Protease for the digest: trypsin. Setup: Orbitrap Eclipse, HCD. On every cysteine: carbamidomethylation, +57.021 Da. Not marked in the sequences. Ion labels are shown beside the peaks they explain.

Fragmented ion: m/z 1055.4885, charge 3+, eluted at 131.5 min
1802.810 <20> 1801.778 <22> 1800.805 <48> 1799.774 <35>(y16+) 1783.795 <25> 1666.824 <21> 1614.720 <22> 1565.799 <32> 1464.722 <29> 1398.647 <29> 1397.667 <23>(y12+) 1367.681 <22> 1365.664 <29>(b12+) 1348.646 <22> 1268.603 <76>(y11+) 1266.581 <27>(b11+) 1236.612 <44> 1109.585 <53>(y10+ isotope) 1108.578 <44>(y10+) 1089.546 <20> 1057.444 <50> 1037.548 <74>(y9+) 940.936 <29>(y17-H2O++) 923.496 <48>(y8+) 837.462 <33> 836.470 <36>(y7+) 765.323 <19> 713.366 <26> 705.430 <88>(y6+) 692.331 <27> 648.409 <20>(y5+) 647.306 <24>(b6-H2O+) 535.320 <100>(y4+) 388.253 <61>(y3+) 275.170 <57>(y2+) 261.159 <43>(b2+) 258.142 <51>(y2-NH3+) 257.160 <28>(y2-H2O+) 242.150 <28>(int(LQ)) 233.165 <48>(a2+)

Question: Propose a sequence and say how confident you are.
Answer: LFSTSEFEDPLVGEDTECANSMGLFLQK (prob. 99%)

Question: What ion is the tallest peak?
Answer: The peak at m/z 535.320 is y4+: the last 4 residues (FLQK), charge 1+.

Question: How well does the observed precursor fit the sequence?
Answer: The deviation from the calculated m/z of 1055.4861 is +2.2 ppm.

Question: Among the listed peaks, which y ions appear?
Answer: y2, y3, y4, y5, y6, y7, y8, y9, y10, y11, y12 and y16.

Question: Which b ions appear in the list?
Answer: b2, b11 and b12.